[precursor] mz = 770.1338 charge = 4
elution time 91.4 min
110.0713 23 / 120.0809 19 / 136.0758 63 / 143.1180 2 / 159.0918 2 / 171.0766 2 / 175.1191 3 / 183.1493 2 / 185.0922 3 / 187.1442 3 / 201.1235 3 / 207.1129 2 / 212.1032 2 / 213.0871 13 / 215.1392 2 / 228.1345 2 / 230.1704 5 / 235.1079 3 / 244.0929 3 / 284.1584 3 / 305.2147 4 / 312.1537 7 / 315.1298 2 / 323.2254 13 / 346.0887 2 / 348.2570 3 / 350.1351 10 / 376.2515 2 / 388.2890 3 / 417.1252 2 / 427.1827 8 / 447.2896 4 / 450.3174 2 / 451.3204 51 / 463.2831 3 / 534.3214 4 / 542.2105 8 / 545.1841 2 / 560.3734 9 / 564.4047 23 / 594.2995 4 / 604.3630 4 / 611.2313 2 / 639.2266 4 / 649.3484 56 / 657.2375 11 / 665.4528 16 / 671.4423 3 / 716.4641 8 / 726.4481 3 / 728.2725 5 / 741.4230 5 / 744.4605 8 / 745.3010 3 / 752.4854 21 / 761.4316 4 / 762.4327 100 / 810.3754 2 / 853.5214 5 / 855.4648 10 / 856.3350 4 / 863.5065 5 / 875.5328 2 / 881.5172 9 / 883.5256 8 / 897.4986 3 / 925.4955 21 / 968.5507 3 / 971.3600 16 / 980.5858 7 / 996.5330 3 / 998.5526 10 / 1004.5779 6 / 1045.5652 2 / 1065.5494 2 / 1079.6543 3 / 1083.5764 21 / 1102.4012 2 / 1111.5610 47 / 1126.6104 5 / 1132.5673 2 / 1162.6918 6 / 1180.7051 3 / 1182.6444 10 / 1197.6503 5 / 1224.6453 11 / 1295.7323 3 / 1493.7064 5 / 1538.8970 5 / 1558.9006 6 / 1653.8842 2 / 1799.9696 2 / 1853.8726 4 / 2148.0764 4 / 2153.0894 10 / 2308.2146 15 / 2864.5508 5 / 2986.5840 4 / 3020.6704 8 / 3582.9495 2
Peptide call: (tmtpro)-GTADLYADLPDVDDDAQDMSTLK(tmtpro), probability 99%
Mods: a TMTpro tag on the N-terminus and a TMTpro tag on K23 | Chemical formula: C119[13C]14H211N27[15N]4O49S | Calculated mass: 3076.5044 Da | Intensity explained: 60% | Backbone bonds with an ion: 16 of 22
Annotated peaks:
136.0758: imm(Y)
185.0922: internal PD-CO
187.1442: internal TL-CO
207.1129: internal YA-CO
213.0871: internal PD
215.1392: internal TL
235.1079: internal YA
244.0929: internal QD
305.2147: tag ion
312.1537: internal PDV
315.1298: internal DAQ
346.0887: internal DDD
350.1351: internal YAD
417.1252: internal DDDA
427.1827: internal PDVD
451.3204: y1
463.2831: b2
534.3214: b3
542.2105: internal PDVDD
564.4047: y2
649.3484: b4
657.2375: internal PDVDDD
665.4528: y3
752.4854: y4
762.4327: b5
883.5256: y5
897.4986: a6
925.4955: b6
996.5330: b7
998.5526: y6
1111.5610: b8
1126.6104: y7
1197.6503: y8
1224.6453: b9
1853.8726: y14

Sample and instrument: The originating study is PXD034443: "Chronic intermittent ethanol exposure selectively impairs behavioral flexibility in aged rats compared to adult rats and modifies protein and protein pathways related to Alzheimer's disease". The sample derives from Rattus norvegicus. Sample conditions: material: hippocampus; time: young adult (8 weeks old at start); tmt mix: ethanol gavage and water gavage rats; fraction: 12. Proteolysis: trypsin. Acquired on Q Exactive HF.